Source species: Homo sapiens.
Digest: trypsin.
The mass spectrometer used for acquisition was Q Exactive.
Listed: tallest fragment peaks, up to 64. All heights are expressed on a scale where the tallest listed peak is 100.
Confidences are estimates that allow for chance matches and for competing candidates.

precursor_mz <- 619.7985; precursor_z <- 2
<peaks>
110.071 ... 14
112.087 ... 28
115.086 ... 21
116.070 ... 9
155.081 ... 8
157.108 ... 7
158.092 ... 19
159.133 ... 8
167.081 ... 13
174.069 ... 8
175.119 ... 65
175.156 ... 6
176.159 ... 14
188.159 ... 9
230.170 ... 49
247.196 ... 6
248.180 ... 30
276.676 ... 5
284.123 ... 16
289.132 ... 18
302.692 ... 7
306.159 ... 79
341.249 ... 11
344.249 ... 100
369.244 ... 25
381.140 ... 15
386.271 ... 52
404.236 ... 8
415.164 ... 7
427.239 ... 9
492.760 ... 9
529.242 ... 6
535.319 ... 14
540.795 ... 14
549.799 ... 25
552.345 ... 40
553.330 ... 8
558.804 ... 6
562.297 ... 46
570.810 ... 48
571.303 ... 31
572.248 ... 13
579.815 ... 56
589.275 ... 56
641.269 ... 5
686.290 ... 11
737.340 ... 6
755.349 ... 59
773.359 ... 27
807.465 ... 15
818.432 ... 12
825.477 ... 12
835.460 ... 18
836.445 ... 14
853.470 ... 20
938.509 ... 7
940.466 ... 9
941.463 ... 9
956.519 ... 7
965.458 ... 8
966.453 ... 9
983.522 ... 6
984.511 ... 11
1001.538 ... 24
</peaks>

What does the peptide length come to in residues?
The peptide has 8 residues.

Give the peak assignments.
mz,ion
175.119,y1 +R
306.159,y2 +M
589.275,y5 +PGE
386.271,b1 +[TMT6plex]-R
157.108,y1-H2O
158.092,y1-NH3
289.132,y2-NH3
572.248,y5-NH3
755.349,y7-H3PO4
552.345,b3-H3PO4
835.460,b6-H3PO4
570.810,precursor-H3PO4^2+
284.123,internal-PGE
415.164,internal-PGEM
112.087,immonium R-NH3
230.170,cleaved tag

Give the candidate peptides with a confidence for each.
[TMT6plex]-RPS[Phospho]PGEMR (99%)

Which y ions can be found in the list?
y1, y2 and y5.

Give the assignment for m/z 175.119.
The peak at m/z 175.119 belongs to y1, i.e. the last residue (R), charge 1+.

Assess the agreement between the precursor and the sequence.
Theory gives m/z 619.7994; the error is then -1.4 ppm.